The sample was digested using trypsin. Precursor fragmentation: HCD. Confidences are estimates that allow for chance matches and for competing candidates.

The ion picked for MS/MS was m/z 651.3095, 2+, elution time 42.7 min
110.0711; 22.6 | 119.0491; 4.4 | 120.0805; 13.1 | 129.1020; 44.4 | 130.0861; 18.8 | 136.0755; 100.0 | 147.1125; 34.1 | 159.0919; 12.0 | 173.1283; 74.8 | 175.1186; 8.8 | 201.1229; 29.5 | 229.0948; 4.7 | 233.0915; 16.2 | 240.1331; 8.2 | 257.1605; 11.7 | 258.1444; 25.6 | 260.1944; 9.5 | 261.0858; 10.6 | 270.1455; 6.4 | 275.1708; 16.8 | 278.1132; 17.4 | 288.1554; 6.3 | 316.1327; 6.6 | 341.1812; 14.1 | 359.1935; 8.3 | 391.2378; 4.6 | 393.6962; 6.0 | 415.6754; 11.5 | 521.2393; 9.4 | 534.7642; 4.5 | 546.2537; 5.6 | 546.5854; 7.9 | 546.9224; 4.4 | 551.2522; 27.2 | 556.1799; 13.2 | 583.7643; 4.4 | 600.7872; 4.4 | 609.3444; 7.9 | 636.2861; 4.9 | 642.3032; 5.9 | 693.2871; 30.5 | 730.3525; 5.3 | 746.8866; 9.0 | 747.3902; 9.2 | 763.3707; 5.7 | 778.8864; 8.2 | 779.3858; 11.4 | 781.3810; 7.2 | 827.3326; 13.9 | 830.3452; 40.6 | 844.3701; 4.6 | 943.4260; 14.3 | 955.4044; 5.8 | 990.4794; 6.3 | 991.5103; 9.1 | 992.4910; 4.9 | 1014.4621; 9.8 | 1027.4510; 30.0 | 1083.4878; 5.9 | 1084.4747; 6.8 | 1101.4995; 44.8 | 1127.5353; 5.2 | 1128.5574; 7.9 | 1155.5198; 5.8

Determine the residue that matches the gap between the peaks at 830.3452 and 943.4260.
The peaks are 113.0808 apart, matching leucine or isoleucine (L/I) with residue mass 113.0841.

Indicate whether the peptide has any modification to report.
No, none.

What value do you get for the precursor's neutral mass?
1300.604 Da, found by subtracting 1.00728 from the m/z and multiplying the difference by 2.

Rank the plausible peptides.
TVSALHGDMDQK
Confidence: near certain, 99%

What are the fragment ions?
147.1125 y1, 275.1708 y2, 521.2393 y4, 693.2871 y6, 830.3452 y7, 415.6754 y7^2, 943.4260 y8, 1014.4621 y9, 1101.4995 y10, 551.2522 y10^2, 600.7872 y11^2, 201.1229 b2, 288.1554 b3, 359.1935 b4, 781.3810 b8, 1027.4510 b10, 129.1020 y1-18, 130.0861 y1-17, 257.1605 y2-18, 258.1444 y2-17, 1083.4878 y10-18, 1084.4747 y10-17, 270.1455 b3-18, 341.1812 b4-18, 763.3707 b8-18, 173.1283 a2, 642.3032 p-18^2, 110.0711 imm H

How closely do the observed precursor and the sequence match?
Theoretical m/z = 651.3114, thus error = -2.8 ppm.

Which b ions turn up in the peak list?
b2, b3, b4, b8 and b10.